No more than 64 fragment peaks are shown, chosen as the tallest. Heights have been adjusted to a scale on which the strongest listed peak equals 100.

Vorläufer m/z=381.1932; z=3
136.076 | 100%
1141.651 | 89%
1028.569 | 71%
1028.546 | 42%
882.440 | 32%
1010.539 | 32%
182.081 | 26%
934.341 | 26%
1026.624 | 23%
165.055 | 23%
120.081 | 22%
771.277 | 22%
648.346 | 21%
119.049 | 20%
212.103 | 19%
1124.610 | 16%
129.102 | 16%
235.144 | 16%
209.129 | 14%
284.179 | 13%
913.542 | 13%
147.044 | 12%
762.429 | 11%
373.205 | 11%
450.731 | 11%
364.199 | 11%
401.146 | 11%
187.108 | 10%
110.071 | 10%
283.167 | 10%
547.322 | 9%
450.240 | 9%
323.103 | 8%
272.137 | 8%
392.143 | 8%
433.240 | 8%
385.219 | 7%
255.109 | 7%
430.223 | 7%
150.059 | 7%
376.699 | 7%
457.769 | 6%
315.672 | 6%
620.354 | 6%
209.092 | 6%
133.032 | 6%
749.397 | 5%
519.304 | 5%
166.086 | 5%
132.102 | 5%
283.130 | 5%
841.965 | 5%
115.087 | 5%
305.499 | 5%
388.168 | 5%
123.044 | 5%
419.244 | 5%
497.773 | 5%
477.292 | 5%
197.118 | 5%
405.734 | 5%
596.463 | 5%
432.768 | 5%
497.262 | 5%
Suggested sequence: RKFSEPNTY
Confidence: 99%
Formula: C51H76N14O16
Monoisotopic mass: 1140.5564 Da
Mass error: +1.2 ppm
Bonds covered: 5 of 8
From protein: Actin filament-associated protein 1-like 2 (AFAP1L2, Q8N4X5)
Species: Homo sapiens
Peak identities:
136.076 | 100% immonium Y
1141.651 | 89% ?
1028.569 | 71% ?
1028.546 | 42% ?
882.440 | 32% ?
1010.539 | 32% ?
182.081 | 26% y1
934.341 | 26% ?
1026.624 | 23% ?
165.055 | 23% ?
120.081 | 22% immonium F
771.277 | 22% ?
648.346 | 21% b5
119.049 | 20% ?
212.103 | 19% ?
1124.610 | 16% ?
129.102 | 16% ?
235.144 | 16% ?
209.129 | 14% ?
284.179 | 13% ?
913.542 | 13% ?
147.044 | 12% ?
762.429 | 11% ?
373.205 | 11% b6++
450.731 | 11% ?
364.199 | 11% b6-H2O++
401.146 | 11% ?
187.108 | 10% ?
110.071 | 10% ?
283.167 | 10% ?
547.322 | 9% ?
450.240 | 9% ?
323.103 | 8% ?
272.137 | 8% ?
392.143 | 8% ?
433.240 | 8% ?
385.219 | 7% ?
255.109 | 7% ?
430.223 | 7% b7++
150.059 | 7% ?
376.699 | 7% ?
457.769 | 6% ?
315.672 | 6% b5-H2O++
620.354 | 6% a5
209.092 | 6% ?
133.032 | 6% ?
749.397 | 5% ?
519.304 | 5% b4
166.086 | 5% ?
132.102 | 5% ?
283.130 | 5% y2
841.965 | 5% ?
115.087 | 5% ?
305.499 | 5% ?
388.168 | 5% ?
123.044 | 5% ?
419.244 | 5% ?
497.773 | 5% ?
477.292 | 5% ?
197.118 | 5% ?
405.734 | 5% ?
596.463 | 5% ?
432.768 | 5% ?
497.262 | 5% ?

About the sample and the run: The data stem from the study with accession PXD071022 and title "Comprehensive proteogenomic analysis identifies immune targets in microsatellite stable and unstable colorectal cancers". Source species: Homo sapiens. The sample: material: primary tumor tissue (colon); clinical group: colorectal adenocarcinoma; extract: HLA class I peptides (W6/32 immunoprecipitation). Digestion protocol: none (no protease). MS/MS acquired on Orbitrap Ascend.